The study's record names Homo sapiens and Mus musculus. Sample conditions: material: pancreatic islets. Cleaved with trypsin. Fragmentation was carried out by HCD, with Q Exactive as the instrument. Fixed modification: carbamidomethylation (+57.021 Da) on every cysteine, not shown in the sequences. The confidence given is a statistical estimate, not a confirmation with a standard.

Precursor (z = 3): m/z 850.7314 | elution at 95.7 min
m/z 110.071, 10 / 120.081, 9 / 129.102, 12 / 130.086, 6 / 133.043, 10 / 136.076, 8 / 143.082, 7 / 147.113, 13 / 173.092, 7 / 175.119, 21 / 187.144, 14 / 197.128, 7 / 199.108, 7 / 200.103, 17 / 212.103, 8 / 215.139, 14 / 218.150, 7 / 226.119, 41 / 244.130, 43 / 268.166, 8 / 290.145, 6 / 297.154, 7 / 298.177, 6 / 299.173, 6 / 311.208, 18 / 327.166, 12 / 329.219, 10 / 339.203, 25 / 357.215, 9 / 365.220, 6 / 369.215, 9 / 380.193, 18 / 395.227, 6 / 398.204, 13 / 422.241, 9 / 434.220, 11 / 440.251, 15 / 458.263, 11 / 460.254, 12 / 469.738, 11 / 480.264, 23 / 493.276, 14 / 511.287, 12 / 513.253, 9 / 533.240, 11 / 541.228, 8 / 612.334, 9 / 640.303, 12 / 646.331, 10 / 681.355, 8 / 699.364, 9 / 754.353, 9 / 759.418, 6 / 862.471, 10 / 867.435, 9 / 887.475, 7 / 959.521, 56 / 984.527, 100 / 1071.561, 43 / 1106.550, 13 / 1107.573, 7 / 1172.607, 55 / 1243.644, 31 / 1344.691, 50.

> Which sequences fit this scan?
* PNSNQVNLASCCVM[Oxidation]PPDLTAFAK [99%]

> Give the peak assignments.
120.081,immonium F
129.102,y1-H2O+
130.086,y1-NH3+
133.043,immonium C(cam)
147.113,y1+
212.103,b2+
218.150,y2+
365.220,y3+
480.264,y9++
541.228,b5+
640.303,b6+
754.353,b7+
862.471,y8+
867.435,b8+
959.521,y9+
1106.550,y10+

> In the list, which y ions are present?
y1, y2, y3, y8, y9 and y10.

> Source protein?
Glutamate--cysteine ligase regulatory subunit (GCLM, P48507, Homo sapiens), residues 183 to 205 (other genes whose proteins hold it: 1).